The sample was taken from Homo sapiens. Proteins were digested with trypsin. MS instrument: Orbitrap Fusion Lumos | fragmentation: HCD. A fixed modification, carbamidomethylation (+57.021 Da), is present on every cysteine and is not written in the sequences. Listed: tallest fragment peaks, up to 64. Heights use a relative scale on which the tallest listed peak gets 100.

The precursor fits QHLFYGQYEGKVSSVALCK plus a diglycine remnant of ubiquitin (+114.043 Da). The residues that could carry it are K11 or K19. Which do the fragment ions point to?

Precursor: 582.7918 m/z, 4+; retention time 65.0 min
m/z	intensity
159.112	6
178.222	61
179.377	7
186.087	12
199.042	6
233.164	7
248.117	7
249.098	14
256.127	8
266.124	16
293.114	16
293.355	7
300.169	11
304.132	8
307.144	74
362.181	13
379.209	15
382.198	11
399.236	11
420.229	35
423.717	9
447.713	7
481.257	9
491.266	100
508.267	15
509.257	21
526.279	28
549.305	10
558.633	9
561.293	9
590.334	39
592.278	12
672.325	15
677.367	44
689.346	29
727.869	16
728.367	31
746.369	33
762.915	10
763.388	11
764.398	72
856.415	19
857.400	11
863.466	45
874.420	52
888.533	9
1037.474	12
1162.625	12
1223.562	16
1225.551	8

Modified at K11: QHLFYGQYEGK(gg)VSSVALCK. The ion evidence from y2 at 307.144, y4 at 491.266 and y7 at 764.398 matches a modified K11 and not a modification on K19.

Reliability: 99%
Identified fragments: 491.266 (y4); 307.144 (y2); 764.398 (y7); 874.420 (b7); 863.466 (y8); 677.367 (y6); 590.334 (y5); 420.229 (y3); 746.369 (b6); 689.346 (b5); 526.279 (b4); 509.257 (b4-17); 856.415 (b7-18); 266.124 (b2); 293.114 (int. YE); 727.869 (y12^2); 1223.562 (b10); 379.209 (b3); 508.267 (b4-18); 249.098 (b2-17); 362.181 (b3-17); 592.278 (int. YEGK(gg)); 186.087 (int. GQ); 1037.474 (b8); 1162.625 (y10); 857.400 (b7-17); 399.236 (int. GK(gg)V); 300.169 (int. GK(gg)); 248.117 (b2-18)